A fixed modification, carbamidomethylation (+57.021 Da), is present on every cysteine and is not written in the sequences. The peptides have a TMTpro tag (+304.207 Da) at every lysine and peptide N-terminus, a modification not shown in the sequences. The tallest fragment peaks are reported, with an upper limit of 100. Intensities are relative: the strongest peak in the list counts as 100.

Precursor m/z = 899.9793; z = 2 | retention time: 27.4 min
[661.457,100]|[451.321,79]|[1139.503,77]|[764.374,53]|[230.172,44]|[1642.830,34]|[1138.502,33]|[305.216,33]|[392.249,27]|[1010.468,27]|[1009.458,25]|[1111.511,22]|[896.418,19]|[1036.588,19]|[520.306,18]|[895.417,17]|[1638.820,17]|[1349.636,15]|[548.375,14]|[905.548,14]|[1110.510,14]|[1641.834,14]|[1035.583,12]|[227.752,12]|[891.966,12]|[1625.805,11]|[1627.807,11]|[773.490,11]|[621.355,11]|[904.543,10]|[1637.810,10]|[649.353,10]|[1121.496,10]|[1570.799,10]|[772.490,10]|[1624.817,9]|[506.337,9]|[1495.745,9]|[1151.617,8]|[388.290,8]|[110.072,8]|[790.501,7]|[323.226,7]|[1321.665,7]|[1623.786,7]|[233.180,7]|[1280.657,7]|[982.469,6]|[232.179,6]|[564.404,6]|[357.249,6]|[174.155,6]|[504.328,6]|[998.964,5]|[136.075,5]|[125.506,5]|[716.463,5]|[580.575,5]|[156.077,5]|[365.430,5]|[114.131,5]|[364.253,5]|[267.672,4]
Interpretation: SQEDMNEPLK (99%)
Modifications: only the fixed ones
Formula: C64[13C]14H129N15[15N]4O26S
Bond coverage: 9 of 9
Protein's organism: Homo sapiens
Precursor neutral mass: 1797.944 Da
Fragment assignments:
305.216	cleaved tag
364.253	a1
392.249	b1
451.321	y1
520.306	b2
564.404	y2
621.355	a3
649.353	b3
661.457	y3
764.374	b4
772.490	y4-H2O
790.501	y4
895.417	b5
896.418	b5+i
904.543	y5
1009.458	b6
1010.468	b6+i
1035.583	y6
1110.510	a7
1138.502	b7

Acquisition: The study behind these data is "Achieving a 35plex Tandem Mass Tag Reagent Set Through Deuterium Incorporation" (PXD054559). Taxonomy: Homo sapiens. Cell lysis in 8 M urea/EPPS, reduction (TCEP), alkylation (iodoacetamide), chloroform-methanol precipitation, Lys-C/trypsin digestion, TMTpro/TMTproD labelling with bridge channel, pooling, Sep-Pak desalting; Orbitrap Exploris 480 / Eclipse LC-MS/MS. Digestion of the proteins employed trypsin. Fragmentation: HCD.